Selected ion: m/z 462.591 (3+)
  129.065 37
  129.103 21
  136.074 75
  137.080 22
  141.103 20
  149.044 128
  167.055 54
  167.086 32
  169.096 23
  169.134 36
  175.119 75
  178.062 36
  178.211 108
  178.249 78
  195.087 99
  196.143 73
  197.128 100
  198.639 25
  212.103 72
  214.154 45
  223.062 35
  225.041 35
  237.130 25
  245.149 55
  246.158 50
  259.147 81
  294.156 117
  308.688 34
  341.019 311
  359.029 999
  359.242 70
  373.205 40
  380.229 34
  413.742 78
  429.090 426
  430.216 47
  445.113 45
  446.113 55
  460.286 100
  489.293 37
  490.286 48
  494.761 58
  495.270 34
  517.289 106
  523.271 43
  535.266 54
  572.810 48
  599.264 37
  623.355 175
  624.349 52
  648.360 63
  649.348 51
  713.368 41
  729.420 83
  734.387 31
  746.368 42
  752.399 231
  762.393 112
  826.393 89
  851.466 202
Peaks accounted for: 175.12 y1 +R; 246.16 y2 +A; 359.24 y3 +L; 460.29 y4 +T; 623.36 y5 +Y; 752.40 y6 +E; 851.47 y7 +V; 494.76 y8(2+) +H; 523.27 y9(2+) +G; 572.81 y10(2+) +V; 734.39 y6-18; 380.23 b4-18; 517.29 b5-18; 259.15 b5-18(2+); 746.37 b7-17; 373.21 b7-18(2+); 214.15 a2; 294.16 internal-VGH; 136.07 imm Y
What it could be:
- QIVGHVEYTLAR: 0.99
Mods: none
Matched intensity: 30%
Cleavages seen: 10 of 11
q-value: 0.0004
Neutral mass: 1384.751 Da
Stretches of unproven order: Q1-I2

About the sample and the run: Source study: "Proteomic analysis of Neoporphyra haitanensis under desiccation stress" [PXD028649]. The analysed material came from Pyropia haitanensis. Experimental condition: material: thalli; treatment: desiccation to 5% relative water content. The proteins had been digested by trypsin. The spectra come from Orbitrap Fusion Lumos, and fragmentation was by HCD.